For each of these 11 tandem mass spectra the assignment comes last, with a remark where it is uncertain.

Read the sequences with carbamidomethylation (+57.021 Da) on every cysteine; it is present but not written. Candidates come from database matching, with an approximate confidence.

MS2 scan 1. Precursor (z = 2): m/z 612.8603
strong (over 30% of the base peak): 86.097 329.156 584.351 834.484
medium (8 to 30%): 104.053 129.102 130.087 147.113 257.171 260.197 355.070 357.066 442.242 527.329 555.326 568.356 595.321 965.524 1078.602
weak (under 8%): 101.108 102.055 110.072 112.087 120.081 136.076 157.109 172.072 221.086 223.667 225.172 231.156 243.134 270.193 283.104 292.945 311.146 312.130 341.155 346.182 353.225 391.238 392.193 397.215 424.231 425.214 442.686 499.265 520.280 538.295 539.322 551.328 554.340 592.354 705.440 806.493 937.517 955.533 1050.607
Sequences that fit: {"RLPGPALEMLK": 0.99}
Interpreted peaks:
imm. L/I 86.10
b8 834.48
b9 965.52
y1 147.11
y1-H2O 129.10
imm. M 104.05
y1-NH3 130.09
b10 1078.60
y2 260.20
y10-H2O 1050.61
imm. E 102.06
b2 270.19
y9-H2O 937.52
b7 705.44
y3 391.24
b7^2 353.23
y9 955.53
b6 592.35
imm. K 101.11
y4 520.28
imm. R-NH3 112.09
a8 806.49

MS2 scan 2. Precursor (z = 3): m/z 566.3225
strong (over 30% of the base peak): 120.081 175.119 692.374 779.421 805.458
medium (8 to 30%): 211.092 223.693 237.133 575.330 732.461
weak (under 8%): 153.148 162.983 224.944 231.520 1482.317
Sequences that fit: {"HVPGALFGILGEFAIR": 0.90}
Interpreted peaks:
y6 692.37
b8 779.42
imm. F 120.08
y7 805.46
y1 175.12
b6 575.33
b2 237.13

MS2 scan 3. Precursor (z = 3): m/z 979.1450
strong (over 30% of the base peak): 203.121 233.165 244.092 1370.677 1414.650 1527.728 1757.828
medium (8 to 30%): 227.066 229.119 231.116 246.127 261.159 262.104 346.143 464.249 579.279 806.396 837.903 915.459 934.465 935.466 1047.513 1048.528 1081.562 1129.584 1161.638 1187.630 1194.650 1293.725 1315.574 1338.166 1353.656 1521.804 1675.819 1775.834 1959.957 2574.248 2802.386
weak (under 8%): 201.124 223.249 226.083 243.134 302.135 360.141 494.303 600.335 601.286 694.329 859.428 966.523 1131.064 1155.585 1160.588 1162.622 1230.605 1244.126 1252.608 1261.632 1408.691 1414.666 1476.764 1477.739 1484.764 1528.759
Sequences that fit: {"MVDSPYHAEREVLFTLADKGISDVEN": 0.90}
Interpreted peaks:
a2 203.12
b13 1527.73
y2-H2O 244.09
b12 1414.65
internal LF-CO 233.17
b15-H2O 1757.83
y2 262.10
b2 231.12
b3 346.14
internal EV 229.12
y10 1047.51
b15 1775.83
y25^3 935.47
internal LF 261.16
b11 1315.57
b14^2 837.90
b17 1959.96
y14 1521.80
internal VDS 302.14
y12 1261.63
y11 1160.59
y13 1408.69
internal IS 201.12
b22^2 1230.61

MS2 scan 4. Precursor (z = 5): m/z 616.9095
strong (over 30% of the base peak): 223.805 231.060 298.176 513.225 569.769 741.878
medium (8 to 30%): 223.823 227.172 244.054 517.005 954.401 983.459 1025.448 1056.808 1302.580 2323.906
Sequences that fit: {"TTLLLEGALRDTESIDDVIATMGHDEKH": 0.60}
Interpreted peaks:
b3-H2O 298.18
y10^2 569.77
y9^2 513.23
internal DD 231.06
y9 1025.45
y8 954.40

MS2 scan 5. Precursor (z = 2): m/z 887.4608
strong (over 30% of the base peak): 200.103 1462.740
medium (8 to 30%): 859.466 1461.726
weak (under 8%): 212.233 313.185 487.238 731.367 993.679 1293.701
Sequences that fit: {"AQIPDYAGVADNNKVAK": 0.60}
Interpreted peaks:
b2 200.10
y14 13C 1462.74
y14 1461.73
y8 859.47
y14^2 731.37
b3 313.19

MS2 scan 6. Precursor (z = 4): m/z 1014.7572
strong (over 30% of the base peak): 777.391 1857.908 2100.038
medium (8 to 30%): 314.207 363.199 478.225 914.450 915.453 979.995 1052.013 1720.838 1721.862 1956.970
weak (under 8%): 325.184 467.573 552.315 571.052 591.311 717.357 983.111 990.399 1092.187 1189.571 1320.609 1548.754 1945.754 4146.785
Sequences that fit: {"SLLVVDARPFSDYAEGHVPGAVNIDLMQFHWIDTSR": 0.90}
Interpreted peaks:
y18 2100.04
b17 1857.91
y6 777.39
y3 363.20
b16 1720.84
b3 314.21
b18 1956.97
y4 478.23
y7 914.45
y5 591.31
y11^2 717.36
y9 1189.57
y10 1320.61
internal PGAVNI 552.32

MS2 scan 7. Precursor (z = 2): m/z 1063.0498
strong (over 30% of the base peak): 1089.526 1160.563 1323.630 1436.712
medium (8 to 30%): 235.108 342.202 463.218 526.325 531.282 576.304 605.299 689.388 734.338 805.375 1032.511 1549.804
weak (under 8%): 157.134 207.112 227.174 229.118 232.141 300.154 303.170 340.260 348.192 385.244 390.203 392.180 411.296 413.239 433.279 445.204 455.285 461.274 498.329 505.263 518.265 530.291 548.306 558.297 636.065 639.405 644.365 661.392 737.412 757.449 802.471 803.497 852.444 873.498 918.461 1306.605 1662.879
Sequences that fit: {"YALDLLLYAGNLAESQGTGR": 0.99}
Interpreted peaks:
y13 1323.63
y12 1160.56
y14 1436.71
y11 1089.53
b4 463.22
b5 576.30
b6 689.39
y15 1549.80
y10 1032.51
b2 235.11
y6 605.30
y8 805.38
internal LDL 342.20
y7 734.34
internal LDLL 455.29
internal ALDL 413.24
internal ALD 300.15
a6 661.39
internal LLYA 461.27
b3 348.19
b5-H2O 558.30
a5 548.31
b7 802.47
y9 918.46
a2 207.11
b4-H2O 445.20
y13-NH3 1306.61
y16 1662.88
internal LD 229.12
y4 390.20
y2 232.14
internal LLL 340.26
internal LL 227.17
y5 518.27

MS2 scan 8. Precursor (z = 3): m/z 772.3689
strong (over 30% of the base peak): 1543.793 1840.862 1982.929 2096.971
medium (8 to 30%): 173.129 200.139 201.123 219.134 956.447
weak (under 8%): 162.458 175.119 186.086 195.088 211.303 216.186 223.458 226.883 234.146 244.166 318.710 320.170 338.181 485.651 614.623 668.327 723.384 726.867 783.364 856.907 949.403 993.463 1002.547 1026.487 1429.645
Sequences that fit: {"SIDSHKDIEEAAREMQAANIS": 0.90}
Interpreted peaks:
b19 2096.97
b16 1840.86
b18 1982.93
a2 173.13
b17^2 956.45
y2 219.13
b2 201.12
internal AN 186.09
b6 668.33
b15^2 856.91
b7 783.36
b13^2 726.87

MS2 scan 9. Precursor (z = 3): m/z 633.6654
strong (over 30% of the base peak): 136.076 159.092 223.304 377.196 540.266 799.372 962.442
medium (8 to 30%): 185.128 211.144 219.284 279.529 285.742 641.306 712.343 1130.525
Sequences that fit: {"IAVWPLSGLYSATYAMR": 0.90}
Interpreted peaks:
imm. Y 136.08
y7 799.37
y8 962.44
imm. W 159.09
y3 377.20
y4 540.27
y5 641.31
y6 712.34
b2 185.13
internal PL 211.14

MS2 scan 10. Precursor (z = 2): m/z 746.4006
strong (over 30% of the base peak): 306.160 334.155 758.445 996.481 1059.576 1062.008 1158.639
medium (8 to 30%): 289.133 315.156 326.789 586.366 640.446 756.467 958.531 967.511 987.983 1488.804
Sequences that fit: {"WFVTSDGLLAIGGR": 0.90}
Interpreted peaks:
y11 1059.58
y12 1158.64
a2 306.16
b2 334.16
y8 756.47
y10 958.53
y6 586.37

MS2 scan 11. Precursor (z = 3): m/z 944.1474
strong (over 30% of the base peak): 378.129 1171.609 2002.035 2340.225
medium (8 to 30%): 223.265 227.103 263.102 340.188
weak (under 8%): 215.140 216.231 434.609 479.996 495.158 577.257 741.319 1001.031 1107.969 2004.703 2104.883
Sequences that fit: {"FDDLPELPENRPALLLSAVYSGEER": 0.60}
Interpreted peaks:
b3 378.13
y21 2340.23
internal LPE 340.19
internal PE 227.10
b2 263.10
y5 577.26
y18^2 1001.03

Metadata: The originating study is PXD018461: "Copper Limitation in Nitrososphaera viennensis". The sample was obtained from Nitrososphaera viennensis EN76. Proteins were cut into peptides with trypsin. Acquisition was done on Q Exactive Plus. The software merged each recognised isotope cluster into one peak at charge 1.